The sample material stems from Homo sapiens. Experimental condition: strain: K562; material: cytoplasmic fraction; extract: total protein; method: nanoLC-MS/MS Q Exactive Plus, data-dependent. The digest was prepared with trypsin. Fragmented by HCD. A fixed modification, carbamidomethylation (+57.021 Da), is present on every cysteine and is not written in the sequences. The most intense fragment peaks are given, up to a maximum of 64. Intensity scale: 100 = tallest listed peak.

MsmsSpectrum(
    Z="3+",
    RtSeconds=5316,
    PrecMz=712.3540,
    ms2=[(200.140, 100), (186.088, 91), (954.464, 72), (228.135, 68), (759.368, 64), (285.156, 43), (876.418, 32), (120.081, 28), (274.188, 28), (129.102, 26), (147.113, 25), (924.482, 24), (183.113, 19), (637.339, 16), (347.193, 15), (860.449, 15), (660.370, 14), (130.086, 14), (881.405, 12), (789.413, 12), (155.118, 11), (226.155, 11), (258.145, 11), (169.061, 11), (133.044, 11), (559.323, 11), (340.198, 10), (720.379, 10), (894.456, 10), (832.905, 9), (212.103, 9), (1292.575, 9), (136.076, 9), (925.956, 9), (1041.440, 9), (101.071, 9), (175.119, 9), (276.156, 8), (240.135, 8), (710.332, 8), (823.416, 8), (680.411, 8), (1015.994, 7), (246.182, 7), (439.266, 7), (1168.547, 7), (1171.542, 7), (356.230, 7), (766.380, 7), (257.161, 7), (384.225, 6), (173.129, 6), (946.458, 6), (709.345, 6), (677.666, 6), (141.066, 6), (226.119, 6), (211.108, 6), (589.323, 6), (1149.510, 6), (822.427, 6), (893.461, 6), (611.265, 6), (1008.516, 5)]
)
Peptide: NLGVSFPKDNSCVQEIAEK
Match probability: 99%
PTMs: only the fixed ones | Mass error: +1.7 ppm | Bond coverage: 10 of 18 | Taxon: Homo sapiens | Observed mass: 2134.040 Da | Order not shown by the fragments: N1-L2, P7-K8, D9-Q14, E15-I16
Assignments: immonium Q at 101.071, immonium F at 120.081, y1-H2O at 129.102, y1-NH3 at 130.086, immonium C(cam) at 133.044, y1 at 147.113, a2 at 200.140, b2-NH3 at 211.108, internal PK at 226.155, b2 at 228.135, a3 at 257.161, y2-H2O at 258.145, y2 at 276.156, b3 at 285.156, y3 at 347.193, a4 at 356.230, b4 at 384.225, y5 at 589.323, y13(2+) at 759.368, y14(2+) at 832.905, y15(2+) at 876.418, y16(2+) at 925.956, y17(2+) at 954.464, y11 at 1292.575
Probably co-isolated: ANVPNKVIQCFAETGQVQK [z=3] - b2 at 186.088, y5 at 559.323, y6 at 660.370, y7 at 789.413, y8 at 860.449